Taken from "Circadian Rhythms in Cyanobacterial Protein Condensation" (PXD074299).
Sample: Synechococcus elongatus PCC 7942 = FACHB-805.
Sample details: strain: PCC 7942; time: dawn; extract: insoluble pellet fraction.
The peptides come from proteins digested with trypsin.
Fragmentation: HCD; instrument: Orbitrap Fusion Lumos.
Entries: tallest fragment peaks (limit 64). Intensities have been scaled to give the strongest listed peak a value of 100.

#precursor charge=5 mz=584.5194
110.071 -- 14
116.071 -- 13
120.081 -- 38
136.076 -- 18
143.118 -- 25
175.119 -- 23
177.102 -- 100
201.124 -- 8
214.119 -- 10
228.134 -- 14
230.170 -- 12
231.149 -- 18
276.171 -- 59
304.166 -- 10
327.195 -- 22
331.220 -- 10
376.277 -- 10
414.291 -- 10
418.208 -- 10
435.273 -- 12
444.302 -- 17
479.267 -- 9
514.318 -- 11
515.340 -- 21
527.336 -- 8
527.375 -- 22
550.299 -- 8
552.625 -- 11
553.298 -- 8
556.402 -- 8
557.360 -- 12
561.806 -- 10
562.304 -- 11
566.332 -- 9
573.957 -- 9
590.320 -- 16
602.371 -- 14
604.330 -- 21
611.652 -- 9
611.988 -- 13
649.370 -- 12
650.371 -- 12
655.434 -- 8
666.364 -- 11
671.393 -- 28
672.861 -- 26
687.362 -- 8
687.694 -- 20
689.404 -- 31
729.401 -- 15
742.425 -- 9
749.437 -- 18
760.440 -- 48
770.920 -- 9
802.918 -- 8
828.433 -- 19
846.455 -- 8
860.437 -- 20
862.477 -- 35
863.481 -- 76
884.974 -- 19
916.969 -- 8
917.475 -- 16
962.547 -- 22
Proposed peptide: (tmt)-TLASSAVGGILDM(ox)IHHVEETAPLRR
Reliability: 0.99
Error: -1.4 ppm; Share of listed intensity explained: 39%; Bonds covered: 14 of 24; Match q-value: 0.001; Observed mass: 2917.561 Da; Order not fixed by the main ion series: G8-I10, H16-R24
Labelled peaks:
110.071 -- 14 "imm(H)"
116.071 -- 13 "?"
120.081 -- 38 "?"
136.076 -- 18 "?"
143.118 -- 25 "?"
175.119 -- 23 "y1"
177.102 -- 100 "?"
201.124 -- 8 "?"
214.119 -- 10 "int VGG"
228.134 -- 14 "int AVG"
230.170 -- 12 "intact tag"
231.149 -- 18 "?"
276.171 -- 59 "?"
304.166 -- 10 "?"
327.195 -- 22 "?"
331.220 -- 10 "b1"
376.277 -- 10 "?"
414.291 -- 10 "?"
418.208 -- 10 "?"
435.273 -- 12 "?"
444.302 -- 17 "b2"
479.267 -- 9 "?"
514.318 -- 11 "?"
515.340 -- 21 "b3"
527.336 -- 8 "?"
527.375 -- 22 "?"
550.299 -- 8 "?"
552.625 -- 11 "?"
553.298 -- 8 "?"
556.402 -- 8 "?"
557.360 -- 12 "?"
561.806 -- 10 "?"
562.304 -- 11 "?"
566.332 -- 9 "?"
573.957 -- 9 "y14+++"
590.320 -- 16 "?"
602.371 -- 14 "b4"
604.330 -- 21 "y10++"
611.652 -- 9 "y15+++"
611.988 -- 13 "y15+++ isotope"
649.370 -- 12 "?"
650.371 -- 12 "?"
655.434 -- 8 "?"
666.364 -- 11 "?"
671.393 -- 28 "b5-H2O"
672.861 -- 26 "y11++"
687.362 -- 8 "y18+++"
687.694 -- 20 "?"
689.404 -- 31 "b5"
729.401 -- 15 "y12++"
742.425 -- 9 "b6-H2O"
749.437 -- 18 "?"
760.440 -- 48 "b6"
770.920 -- 9 "y13-CH4SO++"
802.918 -- 8 "y13++"
828.433 -- 19 "y14-CH4SO++"
846.455 -- 8 "?"
860.437 -- 20 "y14++"
862.477 -- 35 "?"
863.481 -- 76 "?"
884.974 -- 19 "y15-CH4SO++"
916.969 -- 8 "y15++"
917.475 -- 16 "y15++ isotope"
962.547 -- 22 "?"